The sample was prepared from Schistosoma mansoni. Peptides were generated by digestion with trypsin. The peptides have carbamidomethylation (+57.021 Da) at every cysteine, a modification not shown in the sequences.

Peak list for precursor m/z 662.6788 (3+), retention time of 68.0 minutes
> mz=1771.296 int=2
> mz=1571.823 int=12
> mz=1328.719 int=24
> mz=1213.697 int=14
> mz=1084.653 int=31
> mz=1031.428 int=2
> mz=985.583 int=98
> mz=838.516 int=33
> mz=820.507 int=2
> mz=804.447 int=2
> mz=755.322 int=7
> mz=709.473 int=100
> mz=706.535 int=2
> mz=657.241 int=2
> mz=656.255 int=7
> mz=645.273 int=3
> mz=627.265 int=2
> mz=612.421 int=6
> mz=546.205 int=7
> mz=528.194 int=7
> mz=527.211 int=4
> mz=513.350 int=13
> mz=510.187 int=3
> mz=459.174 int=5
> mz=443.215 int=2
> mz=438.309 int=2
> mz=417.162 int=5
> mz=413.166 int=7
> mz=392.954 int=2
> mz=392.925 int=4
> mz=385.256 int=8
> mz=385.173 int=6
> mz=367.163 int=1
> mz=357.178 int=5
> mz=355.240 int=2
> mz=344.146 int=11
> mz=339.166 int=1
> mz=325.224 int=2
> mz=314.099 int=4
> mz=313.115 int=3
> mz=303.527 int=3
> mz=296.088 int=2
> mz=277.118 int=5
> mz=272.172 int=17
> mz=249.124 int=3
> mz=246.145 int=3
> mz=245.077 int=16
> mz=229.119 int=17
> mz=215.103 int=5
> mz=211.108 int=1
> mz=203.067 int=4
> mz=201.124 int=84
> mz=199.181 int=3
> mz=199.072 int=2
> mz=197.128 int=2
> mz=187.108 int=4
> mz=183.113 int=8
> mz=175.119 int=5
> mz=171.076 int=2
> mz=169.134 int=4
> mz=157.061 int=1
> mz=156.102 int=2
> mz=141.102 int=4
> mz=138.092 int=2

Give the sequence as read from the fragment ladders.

Neutral precursor mass: 1985.015 Da, from m/z 662.6788 at charge 3+.

y-ion ladder, read starting at the C-terminus, from H2O plus a proton (19.018):
y1 175.119: +156.101 = R
y2 272.172: +97.053 = P
y3 385.256: +113.084 = L/I
y4 513.350: +128.094 = K
y5 612.421: +99.071 = V
y6 709.473: +97.052 = P
y7 838.516: +129.043 = E
y8 985.583: +147.067 = F
y9 1084.653: +99.070 = V
y10 1213.697: +129.044 = E
y11 1328.719: +115.022 = D
From the final y ion to the full peptide (MH+): 657.30 = an unresolved gap

Reading from the N-terminal end, the b series starts at a proton (1.007):
b2 229.119: +228.112 = a gap consistent with D + L/I, or E + V, or M + P
b3 357.178: +128.059 = Q

Across the two ladders, b 357.178 to the complement of y 1328.719: 301.13 = an unresolved gap

Partial sequence: <228.112>Q<301.13>DEVFEPVKLPR. L stands for leucine or isoleucine, which have the same mass.

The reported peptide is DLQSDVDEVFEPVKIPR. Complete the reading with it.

- DL: calculated 228.111, observed 228.112
- SDV: calculated 301.127, observed 301.13
Total: 1985.011 Da calculated, 1985.015 Da from the precursor.

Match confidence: 99%
Ion assignments:
169.134,int PV-CO
175.119,y1
187.108,int DV-CO
197.128,int PV
201.124,a2
203.067,int SD
211.108,b2-H2O
215.103,int DV
229.119,b2
245.077,int DE
249.124,int FE-CO
272.172,y2
277.118,int FE
325.224,int PVK
339.166,b3-H2O
344.146,int VDE
355.240,y6 2+
357.178,b3
385.256,y3
417.162,int SDVD
438.309,int PVKI
443.215,int VDEV
459.174,int DVDE
513.350,y4
612.421,y5
709.473,y6
755.322,b7-H2O
820.507,y7-H2O
838.516,y7
985.583,y8
1084.653,y9
1213.697,y10
1328.719,y11